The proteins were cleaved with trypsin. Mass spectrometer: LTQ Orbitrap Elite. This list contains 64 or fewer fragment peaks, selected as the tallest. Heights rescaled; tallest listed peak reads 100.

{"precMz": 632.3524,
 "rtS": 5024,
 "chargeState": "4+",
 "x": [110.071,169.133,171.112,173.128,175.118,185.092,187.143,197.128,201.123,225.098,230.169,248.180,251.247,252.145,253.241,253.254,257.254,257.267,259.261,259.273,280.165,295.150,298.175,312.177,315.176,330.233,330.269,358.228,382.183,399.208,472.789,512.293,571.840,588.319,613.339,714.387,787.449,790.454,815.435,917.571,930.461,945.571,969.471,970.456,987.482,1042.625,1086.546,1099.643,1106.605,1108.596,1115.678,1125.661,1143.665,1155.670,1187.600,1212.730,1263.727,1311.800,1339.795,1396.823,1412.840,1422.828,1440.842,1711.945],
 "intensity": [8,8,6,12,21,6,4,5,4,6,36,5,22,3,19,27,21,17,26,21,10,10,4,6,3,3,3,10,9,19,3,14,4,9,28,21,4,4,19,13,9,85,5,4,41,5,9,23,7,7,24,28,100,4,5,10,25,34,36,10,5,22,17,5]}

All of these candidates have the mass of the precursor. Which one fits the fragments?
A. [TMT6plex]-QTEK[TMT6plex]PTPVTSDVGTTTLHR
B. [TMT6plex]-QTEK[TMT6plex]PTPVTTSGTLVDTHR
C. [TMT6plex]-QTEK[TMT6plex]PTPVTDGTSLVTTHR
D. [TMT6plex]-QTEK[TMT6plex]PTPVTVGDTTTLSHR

Option D. Per candidate, the matched b and y ions number 11 for A, 11 for B, 12 for C and 19 for D.

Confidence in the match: confident, 99%
Fragment annotation: 175.118 y1, 312.177 y2, 399.208 y3, 512.293 y4, 613.339 y5, 714.387 y6, 815.435 y7, 930.461 y8, 987.482 y9, 1086.546 y10, 1187.600 y11, 358.228 b1, 588.319 b3, 945.571 b4, 1042.625 b5, 1143.665 b6, 1339.795 b8, 1440.842 b9, 1711.945 b12, 295.150 y2-NH3, 382.183 y3-NH3, 969.471 y9-H2O, 970.456 y9-NH3, 1125.661 b6-H2O, 1422.828 b9-H2O, 790.454 b11-NH3 2+, 330.233 a1, 1115.678 a6, 1311.800 a8, 1412.840 a9, 169.133 PV-CO internal, 173.128 VT-CO internal, 197.128 PV internal, 201.123 VT internal, 225.098 SH internal, 280.165 TPV-H2O internal, 298.175 TPV internal, 110.071 imm(H), 230.169 cleaved tag